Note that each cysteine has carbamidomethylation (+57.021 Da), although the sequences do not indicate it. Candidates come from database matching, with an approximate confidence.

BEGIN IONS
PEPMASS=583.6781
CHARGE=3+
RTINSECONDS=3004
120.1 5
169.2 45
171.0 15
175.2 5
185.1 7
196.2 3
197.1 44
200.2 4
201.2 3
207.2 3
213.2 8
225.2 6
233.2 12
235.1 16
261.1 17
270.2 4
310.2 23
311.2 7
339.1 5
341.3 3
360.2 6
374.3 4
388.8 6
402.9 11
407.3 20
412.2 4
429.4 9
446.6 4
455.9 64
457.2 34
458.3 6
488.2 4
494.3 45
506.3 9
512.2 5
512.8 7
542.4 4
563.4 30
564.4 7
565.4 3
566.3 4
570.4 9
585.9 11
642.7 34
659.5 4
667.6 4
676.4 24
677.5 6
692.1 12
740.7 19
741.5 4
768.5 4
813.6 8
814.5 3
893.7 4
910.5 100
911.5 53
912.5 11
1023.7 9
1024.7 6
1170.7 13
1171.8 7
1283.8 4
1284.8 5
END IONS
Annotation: 175.2: y1 +R, 506.3: y4 +PFS, 563.4: y5 +G, 676.4: y6 +L, 813.6: y7 +H, 407.3: y7^2, 910.5: y8 +P, 455.9: y8^2, 1023.7: y9 +I, 1170.7: y10 +F, 585.9: y10^2, 1283.8: y11 +I, 642.7: y11^2, 692.1: y12^2 +V, 740.7: y13^2 +P, 494.3: y13^3, 171.0: b2 +LG, 270.2: b3 +V, 120.1: immonium F, 564.4: y5+i, 677.5: y6+i, 814.5: y7+i, 911.5: y8+i, 1024.7: y9+i, 1171.8: y10+i
Possible identities:
1. LGVPVIFIPHLGPFSR, very strong, 99%
Chemical formula: C86H133N21O18
Calculated mass: 1748.0137 Da
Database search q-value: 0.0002
Neutral mass: 1748.012 Da
Residues the ladder does not order: L1-G2, P13-S15

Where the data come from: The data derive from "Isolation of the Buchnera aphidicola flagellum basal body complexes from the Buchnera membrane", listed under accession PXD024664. The sample is from Buchnera aphidicola str. APS (Acyrthosiphon pisum). Tests a procedure to isolate flagellum basal body complexes from the membrane of the aphid endosymbiont Buchnera aphidicola. Samples were taken at five successive purification steps (lysate, pH 10, first spin, third spin, final pellet) and analysed by proteomics to follow the enrichment of flagellum-related proteins. Sample conditions: strain: APS (symbiont of Acyrthosiphon pisum); material: Buchnera cells isolated from pea aphids; host: Acyrthosiphon pisum line LSR1, 4th instar. The protein sample was treated with trypsin for digestion. Data acquired on Orbitrap Fusion. Expect fragment mass errors of up to 0.5 m/z.